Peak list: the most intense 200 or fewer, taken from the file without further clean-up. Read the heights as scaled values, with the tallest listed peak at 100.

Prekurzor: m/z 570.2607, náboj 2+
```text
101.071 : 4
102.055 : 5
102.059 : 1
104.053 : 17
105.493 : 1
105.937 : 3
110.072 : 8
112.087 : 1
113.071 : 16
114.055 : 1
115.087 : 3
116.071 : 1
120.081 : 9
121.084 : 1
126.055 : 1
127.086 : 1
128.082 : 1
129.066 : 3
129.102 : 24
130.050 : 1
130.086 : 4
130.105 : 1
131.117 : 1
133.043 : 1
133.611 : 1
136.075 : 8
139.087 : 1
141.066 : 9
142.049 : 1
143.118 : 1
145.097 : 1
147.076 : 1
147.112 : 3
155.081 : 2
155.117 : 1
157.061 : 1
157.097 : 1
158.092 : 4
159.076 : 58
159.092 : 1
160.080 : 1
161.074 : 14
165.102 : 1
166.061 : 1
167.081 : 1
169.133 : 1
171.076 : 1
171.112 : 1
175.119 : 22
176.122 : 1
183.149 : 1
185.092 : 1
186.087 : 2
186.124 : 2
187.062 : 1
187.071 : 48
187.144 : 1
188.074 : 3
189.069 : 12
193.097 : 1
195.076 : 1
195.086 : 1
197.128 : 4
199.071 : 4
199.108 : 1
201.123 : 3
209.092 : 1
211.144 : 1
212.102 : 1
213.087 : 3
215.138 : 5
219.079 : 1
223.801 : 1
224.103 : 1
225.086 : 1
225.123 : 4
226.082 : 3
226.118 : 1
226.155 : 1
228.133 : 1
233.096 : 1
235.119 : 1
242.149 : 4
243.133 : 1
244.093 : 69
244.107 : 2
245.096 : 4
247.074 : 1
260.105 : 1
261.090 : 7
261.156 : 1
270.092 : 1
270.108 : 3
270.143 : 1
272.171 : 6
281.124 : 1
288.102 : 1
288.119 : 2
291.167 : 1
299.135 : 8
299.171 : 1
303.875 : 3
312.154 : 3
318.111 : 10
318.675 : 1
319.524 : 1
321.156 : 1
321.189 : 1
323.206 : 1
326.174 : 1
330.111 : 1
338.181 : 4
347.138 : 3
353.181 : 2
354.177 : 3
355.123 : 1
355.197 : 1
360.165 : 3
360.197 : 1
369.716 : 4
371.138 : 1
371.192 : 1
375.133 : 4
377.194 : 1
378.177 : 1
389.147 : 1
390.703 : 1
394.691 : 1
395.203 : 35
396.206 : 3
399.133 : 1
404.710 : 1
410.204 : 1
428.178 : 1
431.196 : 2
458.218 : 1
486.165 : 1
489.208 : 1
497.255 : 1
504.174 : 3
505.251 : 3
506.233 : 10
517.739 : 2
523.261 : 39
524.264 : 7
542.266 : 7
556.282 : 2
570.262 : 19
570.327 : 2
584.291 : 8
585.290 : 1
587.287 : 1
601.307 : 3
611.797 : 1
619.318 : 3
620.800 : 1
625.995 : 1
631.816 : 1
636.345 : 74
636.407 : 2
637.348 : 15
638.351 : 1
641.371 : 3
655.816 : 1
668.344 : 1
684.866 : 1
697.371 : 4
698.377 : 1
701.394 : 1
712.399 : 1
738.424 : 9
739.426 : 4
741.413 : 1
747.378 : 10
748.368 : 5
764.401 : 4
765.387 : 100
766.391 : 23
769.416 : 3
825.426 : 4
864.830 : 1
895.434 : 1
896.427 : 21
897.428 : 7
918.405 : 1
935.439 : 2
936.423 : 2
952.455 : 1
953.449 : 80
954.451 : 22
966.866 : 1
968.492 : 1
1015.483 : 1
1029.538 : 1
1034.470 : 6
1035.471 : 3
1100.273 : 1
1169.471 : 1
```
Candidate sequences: {"DAGMQ(+0.98)LQGYR": "confident"}
Modified residues: deamidation on Q5 | Elemental formula: C47H74N14O17S | Error: -0.8 ppm | Backbone bonds with an ion: 8 of 9 | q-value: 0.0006 | Species: Homo sapiens | Order not shown by the fragments: D1-A2
Fragment assignments: 765.387 is y6, 953.449 is y8, 636.345 is y5, 244.093 is b3, 159.076 is a2, 187.071 is b2, 523.261 is y4, 395.203 is y3, 766.391 is y6 isotope, 175.119 is y1, 954.451 is y8 isotope, 896.427 is y7, 570.262 is parent(2+), 104.053 is imm. M, 637.348 is y5 isotope, 161.074 is internal GM-CO, 189.069 is internal GM, 506.233 is y4-NH3, 318.111 is internal GMQ(+0.98), 136.075 is imm. Y, 897.428 is y7 isotope, 261.090 is internal MQ(+0.98), 524.264 is y4 isotope, 748.368 is y6-NH3, 215.138 is internal Q(+0.98)L-CO, 375.133 is b4, 101.071 is imm. Q, 242.149 is internal LQ, 245.096 is b3 isotope, 158.092 is y1-NH3, 338.181 is y2, 504.174 is b5, 505.251 is y4-H2O, 396.206 is y3 isotope, 129.066 is internal AG, 347.138 is a4, 188.074 is b2 isotope, 619.318 is y5-NH3, 226.082 is b3-H2O, 431.196 is internal GMQ(+0.98)L, 186.087 is internal QG, 936.423 is y8-NH3, 371.192 is internal Q(+0.98)LQ, 160.080 is a2 isotope, 233.096 is internal MQ(+0.98)-CO, 486.165 is b5-H2O, 378.177 is y3-NH3, 389.147 is internal AGMQ(+0.98), 112.087 is imm. R-NH3, 299.171 is internal LQG, 321.156 is y2-NH3, 260.105 is internal AGM, 318.675 is y5(2+), 176.122 is y1 isotope, 243.133 is internal Q(+0.98)L, 377.194 is y3-H2O, 638.351 is y5 2nd isotope

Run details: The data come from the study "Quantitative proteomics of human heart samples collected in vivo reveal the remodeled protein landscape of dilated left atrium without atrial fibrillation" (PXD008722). The sample material stems from Homo sapiens. The sample: material: right atrium biopsy; clinical group: mitral valve regurgitation; fraction: 1. Enzyme used for proteolysis: trypsin. The instrument in this experiment was Q Exactive; ions were fragmented by HCD.